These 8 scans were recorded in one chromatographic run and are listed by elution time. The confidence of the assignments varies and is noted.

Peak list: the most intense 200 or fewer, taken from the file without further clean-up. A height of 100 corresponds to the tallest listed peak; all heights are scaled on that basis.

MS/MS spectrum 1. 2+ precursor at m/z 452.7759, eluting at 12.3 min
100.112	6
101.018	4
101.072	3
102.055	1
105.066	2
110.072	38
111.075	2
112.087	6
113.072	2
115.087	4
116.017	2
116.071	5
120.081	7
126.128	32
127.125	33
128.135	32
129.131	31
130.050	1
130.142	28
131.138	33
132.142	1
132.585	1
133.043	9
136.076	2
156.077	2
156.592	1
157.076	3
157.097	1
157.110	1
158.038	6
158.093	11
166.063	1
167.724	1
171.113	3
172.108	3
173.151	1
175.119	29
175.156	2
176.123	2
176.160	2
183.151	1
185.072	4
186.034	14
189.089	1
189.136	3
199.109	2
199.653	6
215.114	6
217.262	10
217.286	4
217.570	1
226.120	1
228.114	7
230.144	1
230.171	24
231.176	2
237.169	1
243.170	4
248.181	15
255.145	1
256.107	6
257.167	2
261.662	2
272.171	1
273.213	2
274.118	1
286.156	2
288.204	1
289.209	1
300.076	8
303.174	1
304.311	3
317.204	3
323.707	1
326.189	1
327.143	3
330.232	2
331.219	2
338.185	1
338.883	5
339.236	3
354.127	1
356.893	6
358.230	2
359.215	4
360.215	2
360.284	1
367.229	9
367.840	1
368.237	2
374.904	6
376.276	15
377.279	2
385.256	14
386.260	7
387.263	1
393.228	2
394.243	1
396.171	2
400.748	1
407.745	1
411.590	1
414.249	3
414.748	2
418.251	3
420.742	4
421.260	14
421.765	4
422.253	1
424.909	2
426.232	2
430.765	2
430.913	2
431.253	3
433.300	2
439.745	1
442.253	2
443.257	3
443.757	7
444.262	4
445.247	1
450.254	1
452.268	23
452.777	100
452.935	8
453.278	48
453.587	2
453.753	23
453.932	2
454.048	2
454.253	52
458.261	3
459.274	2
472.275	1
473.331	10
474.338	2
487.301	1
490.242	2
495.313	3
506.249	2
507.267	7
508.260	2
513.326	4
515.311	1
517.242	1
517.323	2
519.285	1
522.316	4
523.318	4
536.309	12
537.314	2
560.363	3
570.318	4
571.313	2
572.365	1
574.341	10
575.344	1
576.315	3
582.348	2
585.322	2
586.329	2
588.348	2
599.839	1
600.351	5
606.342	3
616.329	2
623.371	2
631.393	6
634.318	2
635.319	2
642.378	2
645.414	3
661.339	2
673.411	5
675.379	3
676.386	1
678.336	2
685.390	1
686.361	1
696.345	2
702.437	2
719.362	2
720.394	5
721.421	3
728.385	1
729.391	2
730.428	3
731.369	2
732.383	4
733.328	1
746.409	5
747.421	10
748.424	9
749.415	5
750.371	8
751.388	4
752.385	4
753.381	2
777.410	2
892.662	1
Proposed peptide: (+229.16)-STVGVGR (0.50)
Measured neutral mass: 903.537 Da
Peak labels:
m/z 112.09: imm(R-17)
m/z 126.13: reporter
m/z 127.13: reporter
m/z 128.14: reporter
m/z 129.13: reporter
m/z 130.14: reporter
m/z 131.14: reporter
m/z 132.14: reporter M+1
m/z 157.11: y(1)-18
m/z 158.09: y(1)-17
m/z 175.12: y(1)
m/z 176.12: y(1) M+1
m/z 215.11: y(2)-17
m/z 230.17: intact tag
m/z 231.18: intact tag M+1
m/z 317.20: b(1)
m/z 418.25: b(2)
m/z 452.78: precursor^2
m/z 453.28: precursor^2 M+1
m/z 487.30: y(5)
m/z 517.32: b(3)
m/z 574.34: b(4)
m/z 575.34: b(4) M+1
m/z 588.35: y(6)
m/z 645.41: a(5)
m/z 673.41: b(5)
m/z 702.44: a(6)
m/z 730.43: b(6)

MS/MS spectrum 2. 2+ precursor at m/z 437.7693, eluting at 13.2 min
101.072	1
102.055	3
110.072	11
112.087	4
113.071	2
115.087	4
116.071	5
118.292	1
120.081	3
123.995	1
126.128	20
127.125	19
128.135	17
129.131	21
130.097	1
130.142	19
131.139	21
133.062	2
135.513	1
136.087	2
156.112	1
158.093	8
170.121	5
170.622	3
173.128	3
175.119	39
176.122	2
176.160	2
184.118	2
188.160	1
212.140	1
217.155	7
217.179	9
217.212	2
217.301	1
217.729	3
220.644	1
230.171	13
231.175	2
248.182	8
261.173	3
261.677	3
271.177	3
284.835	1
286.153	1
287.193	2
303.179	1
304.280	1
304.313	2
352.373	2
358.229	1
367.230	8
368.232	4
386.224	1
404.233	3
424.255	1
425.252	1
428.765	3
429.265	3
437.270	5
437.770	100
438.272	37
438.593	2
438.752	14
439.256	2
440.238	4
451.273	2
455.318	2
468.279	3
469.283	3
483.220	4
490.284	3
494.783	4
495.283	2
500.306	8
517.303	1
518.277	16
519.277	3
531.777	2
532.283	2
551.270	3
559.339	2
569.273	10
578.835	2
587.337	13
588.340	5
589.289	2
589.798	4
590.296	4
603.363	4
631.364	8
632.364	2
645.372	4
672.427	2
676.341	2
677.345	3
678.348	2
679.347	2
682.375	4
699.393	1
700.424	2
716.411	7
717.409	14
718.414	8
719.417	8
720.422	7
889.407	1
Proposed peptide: (+229.16)-GAAASLR (0.75)
Measured neutral mass: 873.524 Da
Peak labels:
m/z 112.09: imm(R-17)
m/z 126.13: reporter
m/z 127.13: reporter
m/z 128.14: reporter
m/z 129.13: reporter
m/z 130.14: reporter
m/z 131.14: reporter
m/z 158.09: y(1)-17
m/z 175.12: y(1)
m/z 176.12: y(1) M+1
m/z 230.17: intact tag
m/z 231.18: intact tag M+1
m/z 271.18: y(2)-17
m/z 287.19: b(1)
m/z 358.23: b(2)
m/z 428.77: precursor-18^2
m/z 429.27: b(3)
m/z 437.77: precursor^2
m/z 438.27: precursor^2 M+1
m/z 500.31: b(4)
m/z 517.30: y(5)
m/z 559.34: a(5)
m/z 587.34: b(5)
m/z 588.34: b(5) M+1
m/z 672.43: a(6)
m/z 700.42: b(6)

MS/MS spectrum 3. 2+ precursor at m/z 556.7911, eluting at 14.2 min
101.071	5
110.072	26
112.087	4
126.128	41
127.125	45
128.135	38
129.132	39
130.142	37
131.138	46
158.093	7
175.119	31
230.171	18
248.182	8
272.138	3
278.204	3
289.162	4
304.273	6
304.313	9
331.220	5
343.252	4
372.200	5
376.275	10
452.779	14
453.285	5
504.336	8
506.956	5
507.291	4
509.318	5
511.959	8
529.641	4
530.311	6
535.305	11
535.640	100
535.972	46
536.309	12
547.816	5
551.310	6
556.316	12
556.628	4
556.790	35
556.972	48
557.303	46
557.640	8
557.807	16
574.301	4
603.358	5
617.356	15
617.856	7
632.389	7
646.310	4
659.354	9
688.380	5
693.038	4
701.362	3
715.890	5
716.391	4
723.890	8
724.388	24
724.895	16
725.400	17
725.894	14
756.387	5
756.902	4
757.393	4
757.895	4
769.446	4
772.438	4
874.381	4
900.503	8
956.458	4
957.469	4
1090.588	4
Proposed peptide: none found
Measured neutral mass: 1111.568 Da

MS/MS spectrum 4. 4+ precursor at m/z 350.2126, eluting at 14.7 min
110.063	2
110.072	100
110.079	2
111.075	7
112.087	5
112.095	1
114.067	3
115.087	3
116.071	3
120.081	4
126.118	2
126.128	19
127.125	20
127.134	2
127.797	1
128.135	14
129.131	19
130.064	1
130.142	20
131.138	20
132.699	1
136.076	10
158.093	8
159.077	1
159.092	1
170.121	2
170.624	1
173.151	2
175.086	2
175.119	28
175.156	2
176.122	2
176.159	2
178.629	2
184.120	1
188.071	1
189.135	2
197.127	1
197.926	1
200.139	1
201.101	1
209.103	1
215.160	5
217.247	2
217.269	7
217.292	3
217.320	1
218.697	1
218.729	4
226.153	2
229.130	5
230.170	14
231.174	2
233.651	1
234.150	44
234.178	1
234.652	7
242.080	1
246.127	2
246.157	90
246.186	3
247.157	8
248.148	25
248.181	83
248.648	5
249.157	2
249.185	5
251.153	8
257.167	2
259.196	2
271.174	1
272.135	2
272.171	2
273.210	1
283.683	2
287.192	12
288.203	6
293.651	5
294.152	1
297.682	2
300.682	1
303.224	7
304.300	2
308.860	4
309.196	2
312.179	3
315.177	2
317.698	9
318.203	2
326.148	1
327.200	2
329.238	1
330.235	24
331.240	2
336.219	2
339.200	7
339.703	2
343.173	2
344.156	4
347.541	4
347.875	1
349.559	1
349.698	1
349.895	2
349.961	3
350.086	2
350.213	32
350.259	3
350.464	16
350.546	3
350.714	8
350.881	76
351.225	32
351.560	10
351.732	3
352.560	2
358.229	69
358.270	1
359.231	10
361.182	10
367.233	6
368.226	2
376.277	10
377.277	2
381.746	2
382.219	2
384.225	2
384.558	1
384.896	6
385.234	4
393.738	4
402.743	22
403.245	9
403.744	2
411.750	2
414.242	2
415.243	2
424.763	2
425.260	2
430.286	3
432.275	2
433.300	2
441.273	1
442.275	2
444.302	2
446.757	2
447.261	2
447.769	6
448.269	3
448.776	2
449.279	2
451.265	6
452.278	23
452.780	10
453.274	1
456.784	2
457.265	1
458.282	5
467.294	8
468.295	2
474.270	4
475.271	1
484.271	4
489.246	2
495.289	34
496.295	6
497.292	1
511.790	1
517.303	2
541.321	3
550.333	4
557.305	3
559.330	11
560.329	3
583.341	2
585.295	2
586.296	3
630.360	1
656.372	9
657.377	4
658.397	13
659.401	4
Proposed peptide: unassigned
Measured neutral mass: 1396.821 Da

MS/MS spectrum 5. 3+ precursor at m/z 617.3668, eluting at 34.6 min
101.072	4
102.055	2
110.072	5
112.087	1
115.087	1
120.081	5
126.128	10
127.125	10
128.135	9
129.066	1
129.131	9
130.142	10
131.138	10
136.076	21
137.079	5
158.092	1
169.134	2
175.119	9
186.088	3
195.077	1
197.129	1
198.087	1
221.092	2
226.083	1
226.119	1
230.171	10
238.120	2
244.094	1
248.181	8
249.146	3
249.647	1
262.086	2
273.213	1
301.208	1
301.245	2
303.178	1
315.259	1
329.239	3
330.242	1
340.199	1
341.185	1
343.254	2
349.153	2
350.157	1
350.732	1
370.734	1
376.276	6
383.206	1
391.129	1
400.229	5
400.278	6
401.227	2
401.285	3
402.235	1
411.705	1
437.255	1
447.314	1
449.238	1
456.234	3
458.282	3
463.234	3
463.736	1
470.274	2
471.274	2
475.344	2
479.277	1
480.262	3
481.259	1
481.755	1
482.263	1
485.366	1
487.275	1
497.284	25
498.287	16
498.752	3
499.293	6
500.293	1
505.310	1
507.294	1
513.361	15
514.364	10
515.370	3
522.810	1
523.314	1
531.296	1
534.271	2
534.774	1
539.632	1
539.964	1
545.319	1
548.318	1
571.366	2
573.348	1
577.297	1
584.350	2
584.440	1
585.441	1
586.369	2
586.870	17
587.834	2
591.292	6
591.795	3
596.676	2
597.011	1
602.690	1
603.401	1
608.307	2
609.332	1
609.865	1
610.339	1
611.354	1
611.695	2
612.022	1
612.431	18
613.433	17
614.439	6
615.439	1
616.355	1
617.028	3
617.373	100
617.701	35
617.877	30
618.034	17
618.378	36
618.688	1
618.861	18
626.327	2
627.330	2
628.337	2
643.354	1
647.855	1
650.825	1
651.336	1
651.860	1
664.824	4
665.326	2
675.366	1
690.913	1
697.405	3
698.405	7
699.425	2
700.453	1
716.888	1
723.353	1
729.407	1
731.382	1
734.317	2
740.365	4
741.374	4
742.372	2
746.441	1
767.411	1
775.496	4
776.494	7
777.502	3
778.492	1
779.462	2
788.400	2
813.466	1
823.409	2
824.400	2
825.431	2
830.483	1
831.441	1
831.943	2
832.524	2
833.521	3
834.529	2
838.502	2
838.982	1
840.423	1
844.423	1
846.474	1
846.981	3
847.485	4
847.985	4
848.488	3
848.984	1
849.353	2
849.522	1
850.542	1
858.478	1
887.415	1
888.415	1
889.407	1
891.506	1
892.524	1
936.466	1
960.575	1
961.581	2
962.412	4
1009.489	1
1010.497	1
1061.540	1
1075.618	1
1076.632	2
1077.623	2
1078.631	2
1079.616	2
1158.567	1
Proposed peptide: (+229.16)-EVLQNQLGIRPPTR (0.80)
Measured neutral mass: 1849.079 Da
Peak labels:
m/z 101.07: imm(Q)
m/z 102.06: imm(E)
m/z 112.09: imm(R-17)
m/z 126.13: reporter
m/z 127.13: reporter
m/z 128.14: reporter
m/z 129.13: reporter
m/z 130.14: reporter
m/z 131.14: reporter
m/z 158.09: y(1)-17
m/z 175.12: y(1)
m/z 230.17: intact tag
m/z 458.28: b(2)
m/z 470.27: y(4)
m/z 571.37: b(3)
m/z 611.70: precursor-17^3
m/z 690.91: b(10)^2
m/z 699.43: b(4)
m/z 746.44: y(13)^2
m/z 813.47: b(5)
Probably co-isolated: (+229.16)-VALVYGQM(+15.99)NEPPGAR (3+, m/z 616.33): y(3) 303.18, y(4) 400.23, b(2) 400.28, y(5) 497.28, b(3) 513.36, b(4) 612.43, y(6) 626.33, y(7) 740.37, b(5) 775.50, b(7) 960.58

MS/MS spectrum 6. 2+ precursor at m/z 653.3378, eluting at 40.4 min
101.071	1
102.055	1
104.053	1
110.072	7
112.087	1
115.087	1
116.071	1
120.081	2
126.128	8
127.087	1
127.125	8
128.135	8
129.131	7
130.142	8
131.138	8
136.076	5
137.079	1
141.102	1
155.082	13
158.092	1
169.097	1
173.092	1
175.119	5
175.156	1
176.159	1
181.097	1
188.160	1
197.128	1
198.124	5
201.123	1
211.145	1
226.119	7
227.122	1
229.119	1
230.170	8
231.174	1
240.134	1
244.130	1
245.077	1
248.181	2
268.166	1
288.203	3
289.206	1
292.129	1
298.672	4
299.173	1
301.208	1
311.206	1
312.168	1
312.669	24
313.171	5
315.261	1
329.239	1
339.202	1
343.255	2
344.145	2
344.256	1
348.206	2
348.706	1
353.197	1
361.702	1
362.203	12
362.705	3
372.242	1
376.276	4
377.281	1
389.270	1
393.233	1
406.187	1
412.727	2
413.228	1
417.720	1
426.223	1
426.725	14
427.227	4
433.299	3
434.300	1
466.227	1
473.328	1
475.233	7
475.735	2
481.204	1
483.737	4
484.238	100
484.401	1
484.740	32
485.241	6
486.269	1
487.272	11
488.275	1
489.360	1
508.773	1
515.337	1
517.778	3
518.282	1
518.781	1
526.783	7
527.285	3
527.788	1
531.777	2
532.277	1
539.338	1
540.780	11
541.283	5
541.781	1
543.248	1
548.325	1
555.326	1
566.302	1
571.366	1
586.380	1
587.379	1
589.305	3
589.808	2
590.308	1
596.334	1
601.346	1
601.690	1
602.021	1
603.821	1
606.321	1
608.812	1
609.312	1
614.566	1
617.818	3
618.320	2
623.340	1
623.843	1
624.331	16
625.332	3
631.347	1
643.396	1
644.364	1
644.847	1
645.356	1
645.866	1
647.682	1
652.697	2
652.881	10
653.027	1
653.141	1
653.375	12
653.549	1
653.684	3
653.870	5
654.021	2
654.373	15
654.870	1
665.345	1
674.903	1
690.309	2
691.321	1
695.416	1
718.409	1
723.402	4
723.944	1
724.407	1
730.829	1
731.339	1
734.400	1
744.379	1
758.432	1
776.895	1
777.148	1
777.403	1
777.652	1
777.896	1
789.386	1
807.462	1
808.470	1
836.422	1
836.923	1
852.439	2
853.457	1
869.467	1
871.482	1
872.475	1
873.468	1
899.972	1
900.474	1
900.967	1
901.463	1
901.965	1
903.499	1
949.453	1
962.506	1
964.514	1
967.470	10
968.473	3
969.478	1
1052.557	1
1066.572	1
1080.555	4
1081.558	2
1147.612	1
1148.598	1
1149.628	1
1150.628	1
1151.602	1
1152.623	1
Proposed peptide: not identified
Measured neutral mass: 1304.661 Da

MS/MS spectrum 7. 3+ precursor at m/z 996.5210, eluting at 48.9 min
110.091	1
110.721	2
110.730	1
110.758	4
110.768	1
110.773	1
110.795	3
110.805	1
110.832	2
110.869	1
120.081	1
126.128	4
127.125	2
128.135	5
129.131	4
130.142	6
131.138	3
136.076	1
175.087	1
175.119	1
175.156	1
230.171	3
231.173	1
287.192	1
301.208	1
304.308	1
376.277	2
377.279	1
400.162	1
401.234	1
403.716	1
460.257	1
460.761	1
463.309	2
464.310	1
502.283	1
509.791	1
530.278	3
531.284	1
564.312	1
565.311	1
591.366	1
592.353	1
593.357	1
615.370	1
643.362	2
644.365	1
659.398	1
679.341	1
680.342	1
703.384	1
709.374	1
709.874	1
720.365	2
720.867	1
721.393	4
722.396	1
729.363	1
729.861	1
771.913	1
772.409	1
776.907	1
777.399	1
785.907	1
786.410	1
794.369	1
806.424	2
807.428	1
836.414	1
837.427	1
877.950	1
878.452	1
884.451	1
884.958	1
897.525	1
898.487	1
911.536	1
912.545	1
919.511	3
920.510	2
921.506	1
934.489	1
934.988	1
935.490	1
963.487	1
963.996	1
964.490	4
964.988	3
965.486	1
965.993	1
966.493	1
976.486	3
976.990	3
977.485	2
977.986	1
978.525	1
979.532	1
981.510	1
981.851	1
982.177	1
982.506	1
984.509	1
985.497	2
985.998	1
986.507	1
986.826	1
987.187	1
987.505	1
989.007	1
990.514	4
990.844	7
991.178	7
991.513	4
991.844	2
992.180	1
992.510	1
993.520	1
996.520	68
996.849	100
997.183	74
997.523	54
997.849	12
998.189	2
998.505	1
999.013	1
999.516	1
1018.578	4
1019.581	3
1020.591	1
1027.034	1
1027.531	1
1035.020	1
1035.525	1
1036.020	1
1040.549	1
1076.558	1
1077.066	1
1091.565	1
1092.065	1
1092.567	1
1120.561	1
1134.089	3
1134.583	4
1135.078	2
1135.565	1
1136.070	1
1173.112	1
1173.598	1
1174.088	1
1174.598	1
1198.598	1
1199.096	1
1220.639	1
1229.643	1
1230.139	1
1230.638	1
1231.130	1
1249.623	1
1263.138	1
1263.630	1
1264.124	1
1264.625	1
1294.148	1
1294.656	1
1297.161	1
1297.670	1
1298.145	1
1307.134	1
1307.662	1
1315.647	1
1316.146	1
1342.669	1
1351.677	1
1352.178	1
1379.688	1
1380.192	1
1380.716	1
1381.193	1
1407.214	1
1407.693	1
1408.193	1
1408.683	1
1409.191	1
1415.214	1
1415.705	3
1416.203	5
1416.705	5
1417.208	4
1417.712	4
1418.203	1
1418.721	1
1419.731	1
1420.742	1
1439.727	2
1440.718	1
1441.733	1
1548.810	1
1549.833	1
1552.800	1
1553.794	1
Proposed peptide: no peptide assigned
Measured neutral mass: 2986.541 Da

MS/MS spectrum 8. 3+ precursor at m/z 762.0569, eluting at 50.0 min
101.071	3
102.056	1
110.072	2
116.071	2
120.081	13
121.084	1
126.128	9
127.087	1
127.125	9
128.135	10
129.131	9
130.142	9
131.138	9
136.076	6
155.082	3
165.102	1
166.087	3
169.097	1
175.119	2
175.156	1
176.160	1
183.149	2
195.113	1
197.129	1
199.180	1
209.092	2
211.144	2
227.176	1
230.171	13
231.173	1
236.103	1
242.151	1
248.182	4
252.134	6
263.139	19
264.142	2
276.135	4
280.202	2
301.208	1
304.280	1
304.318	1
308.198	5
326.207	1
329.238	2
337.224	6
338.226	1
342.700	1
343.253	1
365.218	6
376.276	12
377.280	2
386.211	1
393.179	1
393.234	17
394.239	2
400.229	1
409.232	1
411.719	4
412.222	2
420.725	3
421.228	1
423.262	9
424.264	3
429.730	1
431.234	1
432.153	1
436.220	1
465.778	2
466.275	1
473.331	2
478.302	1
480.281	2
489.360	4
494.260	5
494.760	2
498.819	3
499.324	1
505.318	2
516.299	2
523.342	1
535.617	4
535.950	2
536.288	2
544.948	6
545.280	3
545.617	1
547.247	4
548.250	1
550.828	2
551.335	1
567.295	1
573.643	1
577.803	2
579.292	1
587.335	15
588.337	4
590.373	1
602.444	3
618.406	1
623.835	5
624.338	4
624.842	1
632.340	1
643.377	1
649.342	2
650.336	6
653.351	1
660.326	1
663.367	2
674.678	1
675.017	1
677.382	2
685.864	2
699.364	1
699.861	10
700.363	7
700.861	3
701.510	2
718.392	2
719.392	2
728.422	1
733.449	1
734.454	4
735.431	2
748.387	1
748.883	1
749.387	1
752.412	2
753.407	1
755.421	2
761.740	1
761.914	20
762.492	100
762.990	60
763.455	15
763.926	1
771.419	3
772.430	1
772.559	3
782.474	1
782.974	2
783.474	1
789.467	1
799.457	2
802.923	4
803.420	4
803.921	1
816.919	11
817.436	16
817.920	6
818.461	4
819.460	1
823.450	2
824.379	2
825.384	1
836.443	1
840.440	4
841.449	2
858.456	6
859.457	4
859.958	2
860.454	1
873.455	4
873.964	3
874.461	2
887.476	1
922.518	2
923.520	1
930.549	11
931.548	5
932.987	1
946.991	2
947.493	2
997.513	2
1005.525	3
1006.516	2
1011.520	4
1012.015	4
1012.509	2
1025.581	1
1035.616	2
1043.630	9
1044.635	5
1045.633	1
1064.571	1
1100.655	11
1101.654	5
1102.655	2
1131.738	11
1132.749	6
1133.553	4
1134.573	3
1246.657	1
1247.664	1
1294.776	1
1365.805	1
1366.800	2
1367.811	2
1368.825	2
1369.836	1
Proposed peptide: unknown
Measured neutral mass: 2283.149 Da
Some peaks fit a peptide that may have been co-isolated: (+229.16)-VTNSSVIIGPPLP (2+, m/z 761.96): y(1) 116.07, y(3) 326.21, y(4) 423.26, y(5) 480.28, b(5) 718.39, b(7) 930.55, b(8) 1043.63, b(9) 1100.66

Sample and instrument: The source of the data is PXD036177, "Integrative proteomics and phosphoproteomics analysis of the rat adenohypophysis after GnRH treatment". Source organism: Rattus norvegicus. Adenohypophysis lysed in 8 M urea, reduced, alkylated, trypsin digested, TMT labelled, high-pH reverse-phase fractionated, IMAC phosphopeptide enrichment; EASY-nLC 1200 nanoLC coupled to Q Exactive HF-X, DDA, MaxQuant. The digesting enzyme was trypsin. Which fragmentation method? HCD.